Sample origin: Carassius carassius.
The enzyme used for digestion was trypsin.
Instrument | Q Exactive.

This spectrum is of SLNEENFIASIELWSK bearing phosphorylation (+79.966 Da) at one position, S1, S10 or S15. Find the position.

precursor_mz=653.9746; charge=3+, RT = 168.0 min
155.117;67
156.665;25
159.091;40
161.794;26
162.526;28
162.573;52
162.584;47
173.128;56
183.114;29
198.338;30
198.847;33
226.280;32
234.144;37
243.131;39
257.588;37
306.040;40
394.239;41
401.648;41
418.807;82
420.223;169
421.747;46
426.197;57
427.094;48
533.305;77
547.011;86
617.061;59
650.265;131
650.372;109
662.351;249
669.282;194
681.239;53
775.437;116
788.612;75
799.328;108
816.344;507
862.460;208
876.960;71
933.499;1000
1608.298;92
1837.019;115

The position is S1, as in S[Phospho]LNEENFIASIELWSK. S1, not S10, is consistent with y7 at 862.460 and y8 at 933.499. The site that agrees with y5 at 662.351, y7 at 862.460 and y8 at 933.499 is S1 and not S15.

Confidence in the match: 99%
Peak annotations: immonium W (159.091), b2-H3PO4 (183.114), y2 (234.144), internal IE (243.131), y3 (420.223), b4-H3PO4 (426.197), y4 (533.305), y5 (662.351), b6-H3PO4 (669.282), y6 (775.437), b7-H3PO4 (816.344), y7 (862.460), y8 (933.499)